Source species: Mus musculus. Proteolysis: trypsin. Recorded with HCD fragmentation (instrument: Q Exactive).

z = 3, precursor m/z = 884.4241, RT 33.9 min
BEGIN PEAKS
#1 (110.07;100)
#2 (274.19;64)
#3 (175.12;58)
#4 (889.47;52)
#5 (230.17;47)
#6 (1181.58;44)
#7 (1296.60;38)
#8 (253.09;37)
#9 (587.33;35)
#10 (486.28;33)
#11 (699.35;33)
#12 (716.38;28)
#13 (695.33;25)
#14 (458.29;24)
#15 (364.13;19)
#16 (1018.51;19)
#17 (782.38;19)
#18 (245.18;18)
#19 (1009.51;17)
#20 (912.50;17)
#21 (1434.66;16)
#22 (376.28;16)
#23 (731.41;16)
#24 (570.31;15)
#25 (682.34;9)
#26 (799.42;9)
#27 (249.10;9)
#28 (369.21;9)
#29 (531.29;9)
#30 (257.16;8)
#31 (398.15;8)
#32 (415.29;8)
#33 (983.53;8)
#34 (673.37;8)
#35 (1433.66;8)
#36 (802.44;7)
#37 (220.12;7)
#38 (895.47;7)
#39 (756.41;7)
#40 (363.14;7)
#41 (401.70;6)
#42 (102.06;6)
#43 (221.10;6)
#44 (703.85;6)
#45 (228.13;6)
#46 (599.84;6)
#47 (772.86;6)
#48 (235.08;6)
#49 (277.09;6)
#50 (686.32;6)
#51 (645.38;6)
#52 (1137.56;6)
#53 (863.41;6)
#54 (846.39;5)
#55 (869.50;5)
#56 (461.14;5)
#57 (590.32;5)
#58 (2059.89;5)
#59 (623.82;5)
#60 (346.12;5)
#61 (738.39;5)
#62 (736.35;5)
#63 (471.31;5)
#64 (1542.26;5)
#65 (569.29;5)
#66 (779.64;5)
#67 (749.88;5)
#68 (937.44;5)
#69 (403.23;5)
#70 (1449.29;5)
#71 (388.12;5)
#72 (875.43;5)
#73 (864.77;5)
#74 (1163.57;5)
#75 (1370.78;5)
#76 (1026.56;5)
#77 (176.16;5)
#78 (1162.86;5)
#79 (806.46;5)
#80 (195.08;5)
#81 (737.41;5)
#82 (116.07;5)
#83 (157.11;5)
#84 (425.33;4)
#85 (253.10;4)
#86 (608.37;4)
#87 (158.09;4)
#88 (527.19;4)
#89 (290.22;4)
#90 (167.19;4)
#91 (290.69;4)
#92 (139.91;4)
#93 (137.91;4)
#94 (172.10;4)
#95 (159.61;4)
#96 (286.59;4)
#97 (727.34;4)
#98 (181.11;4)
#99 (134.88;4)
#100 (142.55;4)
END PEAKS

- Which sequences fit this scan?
  (tmt)-K(succ)EEM(ox)LNQHDYESASLQEVR
Reliability: highly likely, 90%

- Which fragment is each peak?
  102.06,immonium E
110.07,immonium H
157.11,y1-H2O
158.09,y1-NH3
175.12,y1
228.13,internal LN
230.17,intact tag
253.09,internal HD
257.16,y2-NH3
274.19,y2
277.09,internal EM(ox)
403.23,y3
531.29,y4
570.31,b2-NH3
587.33,b2
699.35,b3-NH3
716.38,b3
727.34,b9-NH3^2
731.41,y6
772.86,y13-NH3^2
802.44,y7
846.39,b4-NH3
863.41,b4
889.47,y8
1018.51,y9
1163.57,y10-H2O
1181.58,y10
1296.60,y11
1433.66,y12

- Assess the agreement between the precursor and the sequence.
  The calculated m/z is 884.4201, so the error is +4.6 ppm.

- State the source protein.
  Alpha-actinin-3 (Actn3, O88990), residues 426 to 444.

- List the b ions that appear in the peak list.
  b2, b3 and b4.